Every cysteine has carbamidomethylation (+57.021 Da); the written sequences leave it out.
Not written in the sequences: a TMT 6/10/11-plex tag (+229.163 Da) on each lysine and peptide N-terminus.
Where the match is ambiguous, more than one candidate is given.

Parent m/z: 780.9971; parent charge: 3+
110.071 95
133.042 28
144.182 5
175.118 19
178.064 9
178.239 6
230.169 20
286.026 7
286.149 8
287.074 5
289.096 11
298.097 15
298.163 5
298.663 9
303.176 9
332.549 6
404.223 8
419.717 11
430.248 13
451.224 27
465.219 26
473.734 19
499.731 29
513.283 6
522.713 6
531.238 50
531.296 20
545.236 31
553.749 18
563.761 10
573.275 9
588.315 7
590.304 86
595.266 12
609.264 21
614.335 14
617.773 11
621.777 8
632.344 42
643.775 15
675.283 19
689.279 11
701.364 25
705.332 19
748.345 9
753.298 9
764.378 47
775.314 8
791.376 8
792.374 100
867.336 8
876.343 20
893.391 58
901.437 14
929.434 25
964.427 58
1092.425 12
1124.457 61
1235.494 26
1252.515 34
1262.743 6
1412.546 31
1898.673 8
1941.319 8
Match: AETTCHCQCAGMDWTGAR
How sure: very strong, 99%
Mods: only the fixed ones
Mass error: -0.5 ppm
Intensity explained: 72%
Cleavages seen: 14 of 17
Source protein: Resistin (RETN, A0ABI8AC26)
Precursor neutral mass: 2339.969 Da
Peaks accounted for: 110.07 imm(H), 133.04 imm(C(cam)), 175.12 y1, 230.17 intact tag, 286.15 y3-NH3, 289.10 int(CQ), 298.10 int(CH), 303.18 y3, 404.22 y4, 430.25 b2, 465.22 b6^2, 513.28 b3-H2O, 531.30 b3, 545.24 b7^2, 573.28 y5-NH3, 590.30 y5, 609.26 b8^2, 614.34 b4-H2O, 632.34 b4, 689.28 b9^2, 705.33 y6, 764.38 a5, 792.37 b5, 867.34 b13-H2O^2, 876.34 b13^2, 893.39 y8, 901.44 a6, 929.43 b6, 964.43 y9, 1124.46 y10, 1235.49 y11-NH3, 1252.52 y11, 1412.55 y12

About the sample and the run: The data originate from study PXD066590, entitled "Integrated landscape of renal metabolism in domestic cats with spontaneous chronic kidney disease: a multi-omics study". The sample was prepared from Felis catus. Sample conditions: material: kidney cortex. The sample was digested using trypsin. Spectra were acquired on Orbitrap Fusion Lumos.